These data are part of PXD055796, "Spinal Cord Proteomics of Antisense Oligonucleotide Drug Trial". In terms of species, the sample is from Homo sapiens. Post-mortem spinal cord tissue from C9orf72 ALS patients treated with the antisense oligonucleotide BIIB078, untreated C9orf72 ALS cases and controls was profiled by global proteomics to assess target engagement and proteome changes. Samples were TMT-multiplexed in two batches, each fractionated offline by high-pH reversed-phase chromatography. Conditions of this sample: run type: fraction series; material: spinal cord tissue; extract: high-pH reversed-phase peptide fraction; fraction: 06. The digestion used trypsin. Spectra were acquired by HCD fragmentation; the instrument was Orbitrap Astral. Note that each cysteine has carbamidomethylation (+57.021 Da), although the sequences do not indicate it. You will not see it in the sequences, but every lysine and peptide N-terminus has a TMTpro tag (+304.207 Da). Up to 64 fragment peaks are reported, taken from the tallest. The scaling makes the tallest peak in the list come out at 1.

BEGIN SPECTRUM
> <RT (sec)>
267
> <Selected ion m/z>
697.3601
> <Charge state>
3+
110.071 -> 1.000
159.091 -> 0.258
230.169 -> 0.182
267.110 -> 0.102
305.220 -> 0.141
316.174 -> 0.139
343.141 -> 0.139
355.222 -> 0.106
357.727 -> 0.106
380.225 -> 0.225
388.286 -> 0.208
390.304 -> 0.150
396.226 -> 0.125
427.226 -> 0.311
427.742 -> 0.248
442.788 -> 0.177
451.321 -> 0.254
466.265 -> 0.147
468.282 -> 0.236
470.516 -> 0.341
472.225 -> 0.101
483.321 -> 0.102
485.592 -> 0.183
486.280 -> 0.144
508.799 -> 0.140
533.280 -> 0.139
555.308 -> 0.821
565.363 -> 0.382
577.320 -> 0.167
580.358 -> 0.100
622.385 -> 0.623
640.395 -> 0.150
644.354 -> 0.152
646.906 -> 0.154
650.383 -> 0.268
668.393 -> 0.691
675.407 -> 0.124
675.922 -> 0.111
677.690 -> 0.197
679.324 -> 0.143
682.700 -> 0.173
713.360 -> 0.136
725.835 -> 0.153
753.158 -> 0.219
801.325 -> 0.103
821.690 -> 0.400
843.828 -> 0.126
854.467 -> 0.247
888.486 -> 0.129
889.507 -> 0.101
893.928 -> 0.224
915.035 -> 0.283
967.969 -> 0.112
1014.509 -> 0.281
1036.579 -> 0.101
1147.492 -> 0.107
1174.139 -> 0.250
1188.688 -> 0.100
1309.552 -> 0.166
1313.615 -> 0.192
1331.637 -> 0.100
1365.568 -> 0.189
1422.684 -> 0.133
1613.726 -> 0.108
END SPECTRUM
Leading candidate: YSIWCSTEHGNK (firm, 99%)
Modified residues: only the fixed ones
Precursor error: +1.8 ppm
Backbone bonds with an ion: 10 of 11
Identified fragments: {"immonium H": 110.07, "immonium W": 159.09, "int EH": 267.11, "y4++": 380.23, "y1": 451.32, "b1": 468.28, "b2": 555.31, "y2": 565.36, "y3": 622.39, "a3": 640.40, "b3-H2O": 650.38, "b3": 668.39, "b9-H2O++": 725.84, "b4": 854.47, "y5": 888.49, "b5": 1014.51, "b8-H2O": 1313.62, "b8": 1331.64, "y9": 1422.68}